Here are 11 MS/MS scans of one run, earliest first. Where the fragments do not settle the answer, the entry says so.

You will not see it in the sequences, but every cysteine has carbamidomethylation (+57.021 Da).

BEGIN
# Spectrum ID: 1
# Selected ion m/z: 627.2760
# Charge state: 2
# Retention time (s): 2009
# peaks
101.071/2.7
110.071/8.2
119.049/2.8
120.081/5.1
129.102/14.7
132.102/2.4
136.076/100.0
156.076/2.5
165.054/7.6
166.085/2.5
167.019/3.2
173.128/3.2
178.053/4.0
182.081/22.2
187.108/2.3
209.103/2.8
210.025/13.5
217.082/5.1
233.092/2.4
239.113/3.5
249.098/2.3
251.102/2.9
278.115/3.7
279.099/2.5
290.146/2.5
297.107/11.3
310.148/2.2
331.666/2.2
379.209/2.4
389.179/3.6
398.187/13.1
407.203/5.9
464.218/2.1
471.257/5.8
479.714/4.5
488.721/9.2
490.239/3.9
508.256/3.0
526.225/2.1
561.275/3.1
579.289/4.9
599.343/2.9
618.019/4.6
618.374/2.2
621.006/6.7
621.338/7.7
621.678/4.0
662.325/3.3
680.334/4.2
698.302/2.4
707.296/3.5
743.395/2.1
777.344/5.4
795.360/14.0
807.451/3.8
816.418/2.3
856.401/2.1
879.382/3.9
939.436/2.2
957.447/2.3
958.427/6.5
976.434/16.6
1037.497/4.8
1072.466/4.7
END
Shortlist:
#1 GGYPTAHTATDY 95%
Elemental formula: C55H76N14O20
Error: +1.1 ppm
Organism: Homo sapiens
Explained peaks: immonium H = 110.071; immonium Y = 136.076; y1 = 182.081; internal AH = 209.103; internal TD = 217.082; internal HT = 239.113; b3 = 278.115; y2-H2O = 279.099; y2 = 297.107; internal TAH = 310.148; internal PTAH = 407.203; y9-H2O++ = 479.714; y9++ = 488.721; internal PTAHTA = 579.289; y6 = 707.296; y8 = 879.382; b10-H2O = 939.436; b10 = 957.447; y9-H2O = 958.427; y9 = 976.434; b11 = 1072.466

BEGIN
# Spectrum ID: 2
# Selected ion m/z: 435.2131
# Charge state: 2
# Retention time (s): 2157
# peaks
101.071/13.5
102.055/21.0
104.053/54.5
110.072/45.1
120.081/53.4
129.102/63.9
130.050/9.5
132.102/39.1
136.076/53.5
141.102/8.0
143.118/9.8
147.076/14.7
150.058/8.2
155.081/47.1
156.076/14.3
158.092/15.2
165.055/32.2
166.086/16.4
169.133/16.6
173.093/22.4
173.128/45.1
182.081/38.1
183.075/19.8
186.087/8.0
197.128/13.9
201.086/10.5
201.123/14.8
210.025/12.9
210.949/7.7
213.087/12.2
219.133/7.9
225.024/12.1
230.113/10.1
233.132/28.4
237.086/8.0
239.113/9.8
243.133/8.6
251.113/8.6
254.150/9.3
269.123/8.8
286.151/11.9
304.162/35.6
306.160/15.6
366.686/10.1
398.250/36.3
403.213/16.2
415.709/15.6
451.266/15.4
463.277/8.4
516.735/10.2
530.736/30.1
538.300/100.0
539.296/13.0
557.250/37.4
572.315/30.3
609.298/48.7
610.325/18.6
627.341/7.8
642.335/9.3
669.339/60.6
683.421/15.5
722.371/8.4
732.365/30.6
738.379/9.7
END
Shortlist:
#1 EAMSRIY 90%
Elemental formula: C37H60N10O12S
Error: +0.4 ppm
Organism: Homo sapiens
Explained peaks: a1 = 102.055; immonium M = 104.053; immonium Y = 136.076; a2 = 173.093; y1 = 182.081; b2-H2O = 183.075; b2 = 201.086; y3 = 451.266; y4 = 538.300; b5-H2O = 557.250; y5 = 669.339; y6-H2O = 722.371

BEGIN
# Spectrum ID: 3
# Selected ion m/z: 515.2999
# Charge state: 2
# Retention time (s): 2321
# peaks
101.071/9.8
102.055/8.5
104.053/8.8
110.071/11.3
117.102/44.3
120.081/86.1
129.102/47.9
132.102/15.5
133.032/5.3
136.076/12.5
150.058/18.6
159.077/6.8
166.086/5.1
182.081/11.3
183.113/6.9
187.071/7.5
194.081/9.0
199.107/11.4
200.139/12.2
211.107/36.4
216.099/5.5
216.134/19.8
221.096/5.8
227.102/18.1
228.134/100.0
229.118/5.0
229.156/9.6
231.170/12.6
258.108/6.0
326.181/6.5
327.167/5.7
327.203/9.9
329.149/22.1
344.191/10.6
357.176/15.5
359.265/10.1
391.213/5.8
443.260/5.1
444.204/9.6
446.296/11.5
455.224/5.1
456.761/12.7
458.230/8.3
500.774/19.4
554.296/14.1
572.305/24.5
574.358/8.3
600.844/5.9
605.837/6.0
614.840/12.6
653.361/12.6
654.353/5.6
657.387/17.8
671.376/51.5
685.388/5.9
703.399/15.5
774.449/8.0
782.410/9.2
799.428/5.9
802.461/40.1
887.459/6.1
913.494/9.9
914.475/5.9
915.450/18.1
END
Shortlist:
#1 VQVEQSKVL 90%
Elemental formula: C45H80N12O15
Error: -1.3 ppm
Explained peaks: immonium Q = 101.071; immonium E = 102.055; y1 = 132.102; a2 = 200.139; b2-NH3 = 211.107; b2 = 228.134; y2 = 231.170; internal QSK-H2O = 326.181; b3 = 327.203; internal QSK = 344.191; internal QVE = 357.176; y3 = 359.265; b7-H2O++ = 391.213; internal QSKV = 443.260; y4 = 446.296; y8-H2O++ = 456.761; y5 = 574.358; y6-H2O = 685.388; y6 = 703.399; b7-NH3 = 782.410; b7 = 799.428; y7 = 802.461; y8-NH3 = 913.494

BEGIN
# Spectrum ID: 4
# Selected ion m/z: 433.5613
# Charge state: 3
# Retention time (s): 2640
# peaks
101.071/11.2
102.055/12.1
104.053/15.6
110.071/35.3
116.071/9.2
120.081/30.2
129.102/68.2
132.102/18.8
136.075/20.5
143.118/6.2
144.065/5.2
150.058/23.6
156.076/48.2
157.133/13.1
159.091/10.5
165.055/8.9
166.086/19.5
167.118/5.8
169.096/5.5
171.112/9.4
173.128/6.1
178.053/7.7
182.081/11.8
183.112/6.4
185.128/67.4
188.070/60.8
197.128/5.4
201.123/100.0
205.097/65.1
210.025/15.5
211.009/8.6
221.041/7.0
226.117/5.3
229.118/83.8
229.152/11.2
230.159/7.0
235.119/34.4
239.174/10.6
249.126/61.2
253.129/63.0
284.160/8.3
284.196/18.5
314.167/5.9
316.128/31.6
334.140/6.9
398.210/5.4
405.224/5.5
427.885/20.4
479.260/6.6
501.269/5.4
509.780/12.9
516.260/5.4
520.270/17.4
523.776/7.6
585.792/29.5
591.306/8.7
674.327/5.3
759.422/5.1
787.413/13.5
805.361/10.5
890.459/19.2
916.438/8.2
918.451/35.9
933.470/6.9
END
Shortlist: unidentified

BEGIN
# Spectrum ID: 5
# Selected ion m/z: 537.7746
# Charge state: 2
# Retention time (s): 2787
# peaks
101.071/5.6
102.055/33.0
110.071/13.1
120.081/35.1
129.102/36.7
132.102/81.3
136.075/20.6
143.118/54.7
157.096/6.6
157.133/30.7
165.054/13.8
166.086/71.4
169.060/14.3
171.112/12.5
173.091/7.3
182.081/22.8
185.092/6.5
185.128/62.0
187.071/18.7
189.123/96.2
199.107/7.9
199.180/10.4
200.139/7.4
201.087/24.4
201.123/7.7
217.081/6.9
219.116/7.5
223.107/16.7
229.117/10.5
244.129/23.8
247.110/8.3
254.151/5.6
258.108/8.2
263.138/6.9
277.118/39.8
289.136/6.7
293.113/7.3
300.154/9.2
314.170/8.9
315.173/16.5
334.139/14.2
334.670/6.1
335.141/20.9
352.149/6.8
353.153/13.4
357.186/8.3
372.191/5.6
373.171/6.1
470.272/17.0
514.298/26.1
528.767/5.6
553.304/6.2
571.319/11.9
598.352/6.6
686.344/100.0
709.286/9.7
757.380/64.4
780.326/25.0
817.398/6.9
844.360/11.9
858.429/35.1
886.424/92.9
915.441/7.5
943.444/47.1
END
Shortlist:
#1 RAEITDAEGL 99%
Elemental formula: C44H75N13O18
Error: -0.6 ppm
Organism: Homo sapiens
Explained peaks: immonium E = 102.055; y1 = 132.102; y2-H2O = 171.112; y2 = 189.123; internal AEG = 258.108; y3-H2O = 300.154; internal AEI = 314.170; b6-H2O++ = 334.670; b3 = 357.186; b4 = 470.272; parent-H2O++ = 528.767; b5-H2O = 553.304; b5 = 571.319; b6 = 686.344; b7 = 757.380; a8 = 858.429; b8 = 886.424; b9 = 943.444

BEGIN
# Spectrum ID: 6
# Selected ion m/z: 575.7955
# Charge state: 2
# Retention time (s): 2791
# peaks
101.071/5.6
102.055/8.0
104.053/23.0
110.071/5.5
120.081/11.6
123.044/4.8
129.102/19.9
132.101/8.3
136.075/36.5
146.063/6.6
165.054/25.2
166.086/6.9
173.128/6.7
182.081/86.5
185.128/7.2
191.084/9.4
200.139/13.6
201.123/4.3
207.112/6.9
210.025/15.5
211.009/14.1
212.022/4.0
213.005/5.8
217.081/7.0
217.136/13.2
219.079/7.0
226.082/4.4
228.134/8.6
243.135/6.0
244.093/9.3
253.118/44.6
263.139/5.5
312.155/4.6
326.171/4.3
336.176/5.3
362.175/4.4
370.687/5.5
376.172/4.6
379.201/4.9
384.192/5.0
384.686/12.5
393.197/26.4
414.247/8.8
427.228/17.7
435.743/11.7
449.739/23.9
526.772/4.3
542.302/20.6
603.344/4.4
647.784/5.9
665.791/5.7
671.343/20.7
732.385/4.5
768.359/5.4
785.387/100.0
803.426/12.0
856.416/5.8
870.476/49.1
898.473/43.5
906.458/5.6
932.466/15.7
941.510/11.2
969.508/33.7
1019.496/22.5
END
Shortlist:
#1 GRSLQENIAY 95%
Elemental formula: C49H79N15O17
Error: -1.2 ppm
Organism: Homo sapiens
Explained peaks: immonium Q = 101.071; immonium E = 102.055; immonium Y = 136.075; internal SL-CO = 173.128; y1 = 182.081; internal IA = 185.128; internal NI-CO = 200.139; internal SL = 201.123; internal EN-H2O = 226.082; internal NI = 228.134; internal EN = 244.093; y2 = 253.118; b5-NH3++ = 263.139; b6++ = 336.176; b7-H2O++ = 384.192; b7-NH3++ = 384.686; b7++ = 393.197; b4 = 414.247; b8++ = 449.739; b5 = 542.302; b6 = 671.343; b7-NH3 = 768.359; b7 = 785.387; a8 = 870.476; b8 = 898.473; a9 = 941.510; b9 = 969.508

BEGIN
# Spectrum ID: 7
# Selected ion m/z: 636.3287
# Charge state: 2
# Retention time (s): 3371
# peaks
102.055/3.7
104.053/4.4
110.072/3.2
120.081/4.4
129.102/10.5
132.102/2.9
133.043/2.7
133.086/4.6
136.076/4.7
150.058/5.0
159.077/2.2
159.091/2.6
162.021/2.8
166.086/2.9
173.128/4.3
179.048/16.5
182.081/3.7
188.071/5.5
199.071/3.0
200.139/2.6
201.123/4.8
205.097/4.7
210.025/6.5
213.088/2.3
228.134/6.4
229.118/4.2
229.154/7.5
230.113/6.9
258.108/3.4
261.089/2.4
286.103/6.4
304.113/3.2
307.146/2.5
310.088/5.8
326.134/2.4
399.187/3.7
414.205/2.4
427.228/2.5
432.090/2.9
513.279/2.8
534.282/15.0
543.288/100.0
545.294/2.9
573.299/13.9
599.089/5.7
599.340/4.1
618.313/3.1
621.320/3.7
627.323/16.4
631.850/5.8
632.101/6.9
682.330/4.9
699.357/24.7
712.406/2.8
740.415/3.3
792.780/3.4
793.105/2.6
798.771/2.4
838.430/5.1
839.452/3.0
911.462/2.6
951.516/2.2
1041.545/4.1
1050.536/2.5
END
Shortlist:
#1 (+42.01)-SSSLRPGPSRW 90%
Elemental formula: C55H86N18O17
Error: +0.8 ppm
Organism: Homo sapiens
Explained peaks: a1 = 102.055; immonium W = 159.091; b2-H2O = 199.071; y1 = 205.097; b3-H2O = 286.103; b3 = 304.113; b4-H2O = 399.187; b10++ = 534.282; b5 = 573.299; parent-H2O++ = 627.323; y6-NH3 = 682.330; y6 = 699.357; y7-NH3 = 838.430; b9 = 911.462; y8-NH3 = 951.516; b10-NH3 = 1050.536

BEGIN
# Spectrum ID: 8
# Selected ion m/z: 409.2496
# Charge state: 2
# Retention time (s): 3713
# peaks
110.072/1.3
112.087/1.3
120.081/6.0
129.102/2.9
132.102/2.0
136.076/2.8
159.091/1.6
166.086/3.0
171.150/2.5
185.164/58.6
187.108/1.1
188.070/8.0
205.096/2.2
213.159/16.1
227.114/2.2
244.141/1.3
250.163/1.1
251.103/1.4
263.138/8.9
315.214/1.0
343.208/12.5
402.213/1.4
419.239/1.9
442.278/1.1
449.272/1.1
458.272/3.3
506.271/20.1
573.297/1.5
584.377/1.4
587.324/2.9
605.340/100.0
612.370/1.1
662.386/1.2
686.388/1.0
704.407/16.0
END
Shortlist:
#1 LVVSRPF 98%
Elemental formula: C39H64N10O9
Error: -1.4 ppm
Organism: Homo sapiens
Explained peaks: immonium R-NH3 = 112.087; immonium F = 120.081; y1 = 166.086; a2 = 185.164; internal VS = 187.108; b2 = 213.159; internal SR = 244.141; y2 = 263.138; internal VSR = 343.208; y3-NH3 = 402.213; y3 = 419.239; internal VVSR = 442.278; y4 = 506.271; y5-H2O = 587.324; y5 = 605.340; y6 = 704.407

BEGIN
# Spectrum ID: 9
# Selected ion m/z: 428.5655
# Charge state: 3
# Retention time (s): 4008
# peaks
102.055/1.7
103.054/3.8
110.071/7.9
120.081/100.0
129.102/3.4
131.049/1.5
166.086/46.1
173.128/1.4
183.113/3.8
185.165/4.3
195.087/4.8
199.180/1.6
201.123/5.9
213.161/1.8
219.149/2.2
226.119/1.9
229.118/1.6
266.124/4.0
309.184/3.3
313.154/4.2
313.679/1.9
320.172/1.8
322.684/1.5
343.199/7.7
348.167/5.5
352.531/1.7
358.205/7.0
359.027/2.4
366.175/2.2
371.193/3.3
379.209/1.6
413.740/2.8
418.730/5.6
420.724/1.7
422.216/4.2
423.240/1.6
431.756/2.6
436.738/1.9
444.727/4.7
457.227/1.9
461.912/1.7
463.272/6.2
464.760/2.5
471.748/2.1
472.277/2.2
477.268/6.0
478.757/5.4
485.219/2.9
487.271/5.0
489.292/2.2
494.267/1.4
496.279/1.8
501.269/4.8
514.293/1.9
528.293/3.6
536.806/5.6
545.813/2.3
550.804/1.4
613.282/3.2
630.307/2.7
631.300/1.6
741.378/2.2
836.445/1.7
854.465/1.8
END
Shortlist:
#1 EVHHQKLVFF 95%
Elemental formula: C62H90N16O14
Error: -5.9 ppm
Organism: Homo sapiens
Explained peaks: a1 = 102.055; immonium H = 110.071; immonium F = 120.081; y1 = 166.086; internal LV-CO = 185.165; a2 = 201.123; internal LV = 213.161; b2 = 229.118; internal HQ = 266.124; y2 = 313.154; b3-H2O = 348.167; y8+++ = 352.531; b3 = 366.175; b6-H2O++ = 371.193; b7++ = 436.738; b8-H2O++ = 477.268; b4-H2O = 485.219; y8++ = 528.293; b9-H2O++ = 550.804; b5-H2O = 613.282; b5 = 631.300; b6-H2O = 741.378; b7-H2O = 854.465

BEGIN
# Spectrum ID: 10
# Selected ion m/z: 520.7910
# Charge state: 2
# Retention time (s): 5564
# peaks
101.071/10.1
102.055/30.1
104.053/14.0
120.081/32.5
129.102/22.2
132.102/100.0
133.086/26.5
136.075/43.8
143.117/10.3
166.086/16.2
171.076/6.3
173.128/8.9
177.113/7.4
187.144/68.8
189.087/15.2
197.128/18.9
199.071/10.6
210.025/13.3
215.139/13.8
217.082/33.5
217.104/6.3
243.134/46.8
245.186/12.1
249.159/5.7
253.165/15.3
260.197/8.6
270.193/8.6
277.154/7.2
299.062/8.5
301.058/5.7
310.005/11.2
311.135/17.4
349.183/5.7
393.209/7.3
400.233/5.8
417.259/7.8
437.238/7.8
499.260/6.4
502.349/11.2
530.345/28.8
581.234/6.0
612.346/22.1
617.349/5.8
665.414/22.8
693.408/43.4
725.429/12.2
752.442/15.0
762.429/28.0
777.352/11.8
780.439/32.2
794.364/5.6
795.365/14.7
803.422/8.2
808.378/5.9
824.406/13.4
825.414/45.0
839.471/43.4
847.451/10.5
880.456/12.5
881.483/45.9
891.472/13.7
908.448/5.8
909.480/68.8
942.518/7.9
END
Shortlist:
#1 IRFLYSEL 98%
Elemental formula: C50H77N11O13
Error: -2.7 ppm
Organism: Homo sapiens
Explained peaks: immonium E = 102.055; immonium F = 120.081; y1 = 132.102; immonium Y = 136.075; y2-H2O = 243.134; b2-NH3 = 253.165; b2 = 270.193; b3-NH3 = 400.233; b3 = 417.259; a4 = 502.349; b4 = 530.345; a5 = 665.414; b5 = 693.408; a6 = 752.442; b6-H2O = 762.429; b6 = 780.439; a7 = 881.483; b7-H2O = 891.472; b7 = 909.480

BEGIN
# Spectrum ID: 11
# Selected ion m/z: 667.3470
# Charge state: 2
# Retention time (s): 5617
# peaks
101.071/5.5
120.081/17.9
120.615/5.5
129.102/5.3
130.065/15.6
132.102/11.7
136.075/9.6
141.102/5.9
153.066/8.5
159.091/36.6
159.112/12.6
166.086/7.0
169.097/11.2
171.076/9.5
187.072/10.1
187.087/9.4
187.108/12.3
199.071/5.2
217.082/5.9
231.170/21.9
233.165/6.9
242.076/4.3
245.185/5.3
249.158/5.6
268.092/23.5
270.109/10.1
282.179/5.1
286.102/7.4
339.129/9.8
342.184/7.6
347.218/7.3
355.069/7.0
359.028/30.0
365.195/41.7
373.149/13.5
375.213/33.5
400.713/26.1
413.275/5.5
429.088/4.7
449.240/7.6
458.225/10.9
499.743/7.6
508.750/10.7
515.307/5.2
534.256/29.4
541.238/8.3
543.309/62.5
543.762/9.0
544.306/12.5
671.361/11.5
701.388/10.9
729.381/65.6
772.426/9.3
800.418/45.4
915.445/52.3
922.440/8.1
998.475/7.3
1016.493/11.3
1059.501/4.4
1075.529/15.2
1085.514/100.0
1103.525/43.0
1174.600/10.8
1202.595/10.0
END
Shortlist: no reliable match

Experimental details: organism=Homo sapiens. Sample details: material: prefrontal cortex, sarkosyl-insoluble filament extract; clinical group: FTLD-TDP type C; extract: sarkosyl-insoluble, chymotrypsin digest; fraction: 1. Protease for the digest: chymotrypsin. Instrument: Q Exactive Plus; fragmentation: HCD.